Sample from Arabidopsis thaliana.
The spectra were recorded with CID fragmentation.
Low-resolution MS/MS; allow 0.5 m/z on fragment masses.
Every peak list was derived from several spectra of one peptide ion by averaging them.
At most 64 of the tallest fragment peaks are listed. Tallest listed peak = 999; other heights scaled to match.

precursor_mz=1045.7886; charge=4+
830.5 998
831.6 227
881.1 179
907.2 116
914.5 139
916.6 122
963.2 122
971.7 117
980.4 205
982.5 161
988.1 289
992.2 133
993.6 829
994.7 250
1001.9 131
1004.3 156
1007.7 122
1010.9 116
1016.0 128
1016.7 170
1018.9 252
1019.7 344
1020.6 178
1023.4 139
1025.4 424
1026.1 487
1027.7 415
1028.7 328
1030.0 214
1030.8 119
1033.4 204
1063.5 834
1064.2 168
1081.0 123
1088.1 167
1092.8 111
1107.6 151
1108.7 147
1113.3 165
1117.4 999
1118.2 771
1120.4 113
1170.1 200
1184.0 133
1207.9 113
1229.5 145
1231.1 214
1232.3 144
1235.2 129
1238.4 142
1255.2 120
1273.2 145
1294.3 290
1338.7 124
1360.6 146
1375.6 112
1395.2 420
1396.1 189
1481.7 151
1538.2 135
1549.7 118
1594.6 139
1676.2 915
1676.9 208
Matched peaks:
  830.5 y7
  993.6 y8
  1010.9 y17^2+
  1338.7 y24^2+
  881.1 b14^2+
  916.6 b15^2+
  1030.0 b17^2+
  1081.0 b18^2+
  1395.2 b23^2+
  1594.6 b27^2+
  1063.5 b27^3+
  1676.2 b28^2+
  1481.7 y27^2+ or b25^2+
  831.6 y7 isotope
  994.7 y8 isotope
Sequence: [iTRAQ8plex]-VRDDMLLAASEALAAQVTEEHYAN[Deamidated]GLIYPPFSNIR
Estimated confidence: highly likely
Modifications: an iTRAQ 8-plex tag on the N-terminus and deamidation on N24
Molecular formula: C179[13C]7H291N48[15N]O58S
Calculated mass: 4179.1253 Da
Intensity explained: 35%
Backbone bonds with an ion: 8 of 34
From protein: NADP-dependent malic enzyme 2 (NADP-ME2, Q9LYG3)
Protein positions: 508-542
Taxon: Arabidopsis thaliana
Order taken from the database: V1-E11, A12-A14, Q16-V17, E19-A23, N24-I27, P29-R35